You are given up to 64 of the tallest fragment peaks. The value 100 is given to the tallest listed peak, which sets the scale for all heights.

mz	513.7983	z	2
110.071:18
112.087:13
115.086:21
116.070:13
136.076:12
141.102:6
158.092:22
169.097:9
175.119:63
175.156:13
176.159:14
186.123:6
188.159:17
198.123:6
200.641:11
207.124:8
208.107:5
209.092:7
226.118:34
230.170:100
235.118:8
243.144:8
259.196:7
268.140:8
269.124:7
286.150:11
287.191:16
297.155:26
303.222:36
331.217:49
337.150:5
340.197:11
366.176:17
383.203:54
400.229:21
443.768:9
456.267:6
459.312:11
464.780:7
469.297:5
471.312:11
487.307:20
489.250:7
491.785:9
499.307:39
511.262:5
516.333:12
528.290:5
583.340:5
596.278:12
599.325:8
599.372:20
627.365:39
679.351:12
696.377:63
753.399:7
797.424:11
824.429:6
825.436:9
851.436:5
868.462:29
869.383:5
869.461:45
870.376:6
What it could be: {"(+229.16)-TPAQPQR": 0.99}
Modifications: a TMT 6/10/11-plex tag on the N-terminus
Molecular formula: C41[13C]4H76N13[15N]O13
Precursor error: -0.0 ppm
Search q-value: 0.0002
Taxon: Homo sapiens
Observed mass: 1025.582 Da
Identified fragments:
m/z 112.087: R-NH3 immonium
m/z 158.092: y1-NH3
m/z 175.119: y1
m/z 230.170: whole tag
m/z 286.150: y2-NH3
m/z 297.155: int(PAQ)
m/z 303.222: a1
m/z 331.217: b1
m/z 383.203: y3-NH3
m/z 400.229: y3
m/z 471.312: a3
m/z 499.307: b3
m/z 511.262: y4-NH3
m/z 528.290: y4
m/z 599.325: y5
m/z 599.372: a4
m/z 627.365: b4
m/z 679.351: y6-NH3
m/z 696.377: y6

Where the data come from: The sample was taken from Homo sapiens. Cells treated with JPH203 for 1 day; proteins digested, TMT-labelled, phosphopeptides enriched by immobilized metal affinity chromatography (IMAC) or whole proteome analysed; fractionated; LC-MS/MS on Q Exactive with MS2-based TMT quantitation. Conditions of this sample: strain: KKU-213; material: biliary tract cancer cells; extract: whole proteome. Digestion: trypsin. Acquisition instrument: Q Exactive.